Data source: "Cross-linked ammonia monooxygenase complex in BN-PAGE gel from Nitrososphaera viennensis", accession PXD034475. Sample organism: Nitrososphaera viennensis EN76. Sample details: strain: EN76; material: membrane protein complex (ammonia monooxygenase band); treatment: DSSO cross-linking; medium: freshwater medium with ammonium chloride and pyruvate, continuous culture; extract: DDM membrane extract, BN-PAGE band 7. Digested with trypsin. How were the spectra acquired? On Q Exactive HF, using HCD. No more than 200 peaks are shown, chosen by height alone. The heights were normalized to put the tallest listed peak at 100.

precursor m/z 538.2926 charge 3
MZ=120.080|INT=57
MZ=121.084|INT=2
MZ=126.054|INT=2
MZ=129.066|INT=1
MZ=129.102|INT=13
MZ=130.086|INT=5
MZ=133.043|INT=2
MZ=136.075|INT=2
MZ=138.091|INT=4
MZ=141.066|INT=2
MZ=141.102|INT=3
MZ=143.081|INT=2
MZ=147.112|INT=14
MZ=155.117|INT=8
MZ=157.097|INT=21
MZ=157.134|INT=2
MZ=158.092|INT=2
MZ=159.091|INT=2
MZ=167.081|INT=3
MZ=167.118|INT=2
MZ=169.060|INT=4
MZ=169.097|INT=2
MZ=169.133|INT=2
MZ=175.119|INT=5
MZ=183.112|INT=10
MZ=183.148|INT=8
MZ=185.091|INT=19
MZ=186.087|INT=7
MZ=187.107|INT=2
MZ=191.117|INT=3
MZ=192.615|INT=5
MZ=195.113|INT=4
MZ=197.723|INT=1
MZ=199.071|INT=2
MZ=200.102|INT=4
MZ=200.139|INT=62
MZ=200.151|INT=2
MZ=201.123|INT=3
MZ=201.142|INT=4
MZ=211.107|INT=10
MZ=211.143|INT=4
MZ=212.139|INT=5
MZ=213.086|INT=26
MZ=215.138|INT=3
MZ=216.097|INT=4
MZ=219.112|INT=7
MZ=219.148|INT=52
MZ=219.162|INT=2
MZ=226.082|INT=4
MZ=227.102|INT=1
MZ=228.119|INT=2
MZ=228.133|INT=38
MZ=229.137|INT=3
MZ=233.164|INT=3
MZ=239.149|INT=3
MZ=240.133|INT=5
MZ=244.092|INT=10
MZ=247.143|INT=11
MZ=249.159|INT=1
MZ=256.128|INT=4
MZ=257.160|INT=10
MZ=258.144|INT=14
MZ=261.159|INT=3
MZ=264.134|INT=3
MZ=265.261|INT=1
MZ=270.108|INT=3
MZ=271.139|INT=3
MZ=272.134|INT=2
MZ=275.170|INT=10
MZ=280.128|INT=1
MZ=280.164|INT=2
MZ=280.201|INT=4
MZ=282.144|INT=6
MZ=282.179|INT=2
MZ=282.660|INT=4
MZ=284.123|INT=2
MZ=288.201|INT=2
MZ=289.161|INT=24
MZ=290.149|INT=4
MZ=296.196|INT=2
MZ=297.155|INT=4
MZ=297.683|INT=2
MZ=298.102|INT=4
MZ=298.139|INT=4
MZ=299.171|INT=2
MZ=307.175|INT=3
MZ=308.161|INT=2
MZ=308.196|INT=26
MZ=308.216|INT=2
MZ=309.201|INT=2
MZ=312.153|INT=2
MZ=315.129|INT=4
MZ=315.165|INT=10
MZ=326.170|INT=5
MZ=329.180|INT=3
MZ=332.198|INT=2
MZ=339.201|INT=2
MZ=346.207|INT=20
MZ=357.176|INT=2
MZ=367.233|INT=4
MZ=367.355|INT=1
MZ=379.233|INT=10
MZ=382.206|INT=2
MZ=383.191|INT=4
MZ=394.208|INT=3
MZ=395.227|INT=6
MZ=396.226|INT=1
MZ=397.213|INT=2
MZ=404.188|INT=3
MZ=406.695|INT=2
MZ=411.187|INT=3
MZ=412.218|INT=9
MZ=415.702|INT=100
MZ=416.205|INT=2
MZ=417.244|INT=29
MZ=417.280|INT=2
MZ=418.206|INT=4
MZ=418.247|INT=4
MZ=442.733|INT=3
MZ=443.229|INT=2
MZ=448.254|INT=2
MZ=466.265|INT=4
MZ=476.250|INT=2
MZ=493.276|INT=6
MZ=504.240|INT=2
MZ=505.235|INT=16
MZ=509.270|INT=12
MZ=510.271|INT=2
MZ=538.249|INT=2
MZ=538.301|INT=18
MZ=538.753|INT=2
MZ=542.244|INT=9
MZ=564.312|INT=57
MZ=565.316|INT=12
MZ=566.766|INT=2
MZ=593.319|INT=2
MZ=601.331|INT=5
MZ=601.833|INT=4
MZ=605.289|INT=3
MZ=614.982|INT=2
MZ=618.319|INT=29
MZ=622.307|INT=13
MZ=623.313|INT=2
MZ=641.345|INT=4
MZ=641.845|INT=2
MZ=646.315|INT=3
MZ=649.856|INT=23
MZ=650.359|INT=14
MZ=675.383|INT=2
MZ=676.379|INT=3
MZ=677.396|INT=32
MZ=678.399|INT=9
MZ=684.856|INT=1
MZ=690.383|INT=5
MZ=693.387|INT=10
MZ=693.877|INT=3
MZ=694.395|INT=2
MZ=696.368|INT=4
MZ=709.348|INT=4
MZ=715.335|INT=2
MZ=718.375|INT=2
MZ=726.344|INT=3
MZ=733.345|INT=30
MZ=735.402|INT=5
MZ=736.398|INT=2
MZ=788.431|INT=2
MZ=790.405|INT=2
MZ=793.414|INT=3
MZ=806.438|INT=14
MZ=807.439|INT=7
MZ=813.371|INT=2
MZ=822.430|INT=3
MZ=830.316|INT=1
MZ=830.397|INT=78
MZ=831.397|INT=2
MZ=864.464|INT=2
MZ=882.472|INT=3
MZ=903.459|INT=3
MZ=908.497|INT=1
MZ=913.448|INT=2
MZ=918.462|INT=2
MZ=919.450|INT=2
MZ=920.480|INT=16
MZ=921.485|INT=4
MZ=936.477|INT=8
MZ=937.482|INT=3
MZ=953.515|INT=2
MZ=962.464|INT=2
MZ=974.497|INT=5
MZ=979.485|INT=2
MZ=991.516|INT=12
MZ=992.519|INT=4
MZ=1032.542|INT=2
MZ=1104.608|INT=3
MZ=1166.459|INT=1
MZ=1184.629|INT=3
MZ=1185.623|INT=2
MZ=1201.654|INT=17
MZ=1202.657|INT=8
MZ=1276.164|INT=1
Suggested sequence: NLSPPIANELFAAQK
P(correct): 99%
Not ruled out: nothing close
PTMs: none
Mass error: -3.8 ppm
Protein: Uncharacterized protein (NVIE_025910, A0A060HUX3)
Peak annotations: 120.080 (imm(F)), 121.084 (imm(F) isotope), 129.102 (y1-H2O), 130.086 (y1-NH3), 138.091 (y2 2+), 143.081 (internal AA), 147.112 (y1), 157.097 (internal SP-CO), 158.092 (internal AN-CO), 167.081 (internal SP-H2O), 167.118 (internal PP-CO), 183.112 (internal LS-H2O), 183.148 (internal PI-CO), 185.091 (internal SP), 186.087 (internal AN), 191.117 (internal FA-CO), 195.113 (internal PP), 200.102 (internal AQ), 200.139 (a2), 201.123 (internal LS), 201.142 (a2 isotope), 211.107 (b2-NH3), 211.143 (internal PI), 216.097 (internal NE-CO), 219.112 (internal FA), 226.082 (internal NE-H2O), 228.133 (b2), 229.137 (b2 isotope), 233.164 (internal LF-CO), 244.092 (internal NE), 257.160 (y2-H2O), 258.144 (y2-NH3), 261.159 (internal LF), 264.134 (internal SPP-H2O), 271.139 (internal AAQ), 275.170 (y2), 282.144 (internal SPP), 282.179 (internal PIA), 282.660 (y5 2+), 290.149 (internal FAA), 297.155 (b3-H2O), 298.139 (b3-NH3), 299.171 (internal IAN), 308.196 (internal PPI), 309.201 (internal PPI isotope), 315.129 (internal ANE), 315.165 (b3), 329.180 (y3-NH3), 332.198 (internal LFA), 339.201 (y6 2+), 346.207 (y3), 357.176 (internal NEL), 379.233 (internal PPIA), 394.208 (b4-H2O), 395.227 (internal LSPP), 396.226 (internal PIAN), 412.218 (b4), 417.244 (y4), 418.206 (internal FAAQ), 418.247 (y4 isotope), 493.276 (internal PPIAN), 504.240 (internal NELF), 509.270 (b5), 510.271 (b5 isotope), 564.312 (y5), 565.316 (y5 isotope), 601.331 (y11 2+), 601.833 (y11 2+ isotope), 641.345 (y12-NH3 2+), 641.845 (y12-NH3 2+ isotope), 649.856 (y12 2+), 650.359 (y12 2+ isotope), 675.383 (b7-H2O), 677.396 (y6), 678.399 (y6 isotope), 684.856 (y13-NH3 2+), 693.387 (b7), 694.395 (b7 isotope), 788.431 (y7-H2O), 790.405 (b8-NH3), 806.438 (y7), 807.439 (y7 isotope), 903.459 (y8-NH3), 918.462 (b9-H2O), 919.450 (b9-NH3), 920.480 (y8), 921.485 (y8 isotope), 936.477 (b9), 937.482 (b9 isotope), 974.497 (y9-NH3), 991.516 (y9), 992.519 (y9 isotope), 1032.542 (b10-NH3), 1104.608 (y10), 1184.629 (y11-NH3), 1185.623 (y11-NH3 isotope), 1201.654 (y11), 1202.657 (y11 isotope)